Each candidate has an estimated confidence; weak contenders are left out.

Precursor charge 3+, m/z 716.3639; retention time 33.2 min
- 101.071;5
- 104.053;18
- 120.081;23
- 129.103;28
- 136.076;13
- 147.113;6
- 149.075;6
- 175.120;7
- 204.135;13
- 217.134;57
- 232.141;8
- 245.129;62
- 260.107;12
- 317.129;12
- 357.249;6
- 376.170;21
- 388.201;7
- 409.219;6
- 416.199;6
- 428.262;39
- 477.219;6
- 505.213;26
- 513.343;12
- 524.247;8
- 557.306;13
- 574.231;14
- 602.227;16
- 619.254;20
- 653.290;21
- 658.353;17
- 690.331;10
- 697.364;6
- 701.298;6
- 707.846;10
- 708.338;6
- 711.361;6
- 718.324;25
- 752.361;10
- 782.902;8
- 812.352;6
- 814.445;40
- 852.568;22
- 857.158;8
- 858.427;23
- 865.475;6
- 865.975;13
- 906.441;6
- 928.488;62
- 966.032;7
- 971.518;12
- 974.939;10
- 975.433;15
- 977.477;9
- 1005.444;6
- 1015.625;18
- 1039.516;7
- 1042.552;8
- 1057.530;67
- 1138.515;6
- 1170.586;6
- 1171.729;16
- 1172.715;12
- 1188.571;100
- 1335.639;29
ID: IANAHGFFIAQADM[Oxidation]MPLVGK
Reliability: 75%
Runners-up: IANAHGFFIAQADMM[Oxidation]PLVGK, 20%
The doubt is over which residue is modified.
Species: Methanococcus maripaludis; Neutral mass: 2146.070 Da
What each peak is, taking the likeliest candidate:
ion	m/z
y_1+	147.113
y_2+	204.135
y_5+	513.343
y_8+	906.441
y_9+	977.477
b_7+	711.361
b_8+	858.427
b_9+	971.518
b_10+	1042.552
b_11+	1170.586
b_14++	752.361
y_1-H2O+	129.103
b_5-H2O++	245.129
imm. Q	101.071
imm. M	104.053
imm. F	120.081
Likely also present: MQGVYPAIITPLK (2+), giving b_2+ 260.107, b_3+ 317.129, y_3+ 357.249, b_4+ 416.199, y_9+ 1015.625

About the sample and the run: Species in the dataset: Nitratidesulfovibrio vulgaris str. Hildenborough and Methanococcus maripaludis S2. Recorded for this sample: treatment: monoculture; material: whole cells; medium: CCMA medium, anaerobic, 37 °C; time: stationary phase. Protease: trypsin. Measured on Orbitrap Exploris 480 (HCD).